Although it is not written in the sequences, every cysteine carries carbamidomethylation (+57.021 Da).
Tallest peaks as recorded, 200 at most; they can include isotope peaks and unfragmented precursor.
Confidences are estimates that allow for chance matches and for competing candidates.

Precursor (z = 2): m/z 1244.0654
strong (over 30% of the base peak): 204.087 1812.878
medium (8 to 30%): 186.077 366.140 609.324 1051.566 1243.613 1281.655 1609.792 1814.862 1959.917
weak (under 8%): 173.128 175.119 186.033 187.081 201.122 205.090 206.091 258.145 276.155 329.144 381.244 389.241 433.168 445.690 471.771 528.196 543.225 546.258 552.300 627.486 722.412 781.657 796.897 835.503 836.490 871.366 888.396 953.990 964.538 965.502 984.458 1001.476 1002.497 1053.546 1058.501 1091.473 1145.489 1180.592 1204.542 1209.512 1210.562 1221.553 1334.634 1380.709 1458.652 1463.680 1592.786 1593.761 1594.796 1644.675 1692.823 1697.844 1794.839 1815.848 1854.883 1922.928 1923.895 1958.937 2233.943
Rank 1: DN[Glycan:HexNAc2Hex2Fuc1]VTESELLGYLEK at M+1 (very likely, 90%)
Modified residues: an N-glycan of composition HexNAc2Hex2Fuc1 on N2 | Bond coverage: 12 of 13 | Protein: Prosaposin (psap, E7FCT1) | Measured neutral mass: 2486.116 Da (M+1 peak) | Order not shown by the fragments: D1-N2
Annotation: 276.16 is y2, 389.24 is y3, 552.30 is y4, 609.32 is y5, 722.41 is y6, 835.50 is y7, 964.54 is y8, 1051.57 is y9, 1180.59 is y10, 1281.66 is y11, 1380.71 is y12, 329.14 is b3, 888.40 is b8, 1001.48 is b9, 1058.50 is b10, 1221.55 is b11, 1334.63 is b12, 1463.68 is b13, 258.15 is y2-18, 871.37 is b8-17, 984.46 is b9-17, 1204.54 is b11-17, 186.08 is HexNAc-H2O oxonium, 204.09 is HexNAc oxonium, 366.14 is HexHexNAc oxonium, 528.20 is Hex2HexNAc oxonium, 1609.79 is Y0, 1812.88 is Y1, 1958.94 is Y1+Fuc, 173.13 is int. VT-28, 201.12 is int. VT, 187.08 is HexNAc-H2O oxonium isotope, 205.09 is HexNAc oxonium isotope

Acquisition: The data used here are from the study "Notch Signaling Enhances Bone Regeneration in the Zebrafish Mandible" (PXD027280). The sample was obtained from Danio rerio. Homogenized mandible tissue protein (200 µg) digested by FASP with LysC and trypsin, C18 desalted; nanoUPLC 180 min reversed-phase gradient on Q Exactive HF, positive ESI, Top15 data-dependent HCD. Sample conditions: material: regenerating mandible tissue. The peptides come from proteins digested with trypsin. Acquisition was done on Q Exactive HF. The peak lists were processed by MaxQuant, which moves fragments of known charge to their 1+ m/z.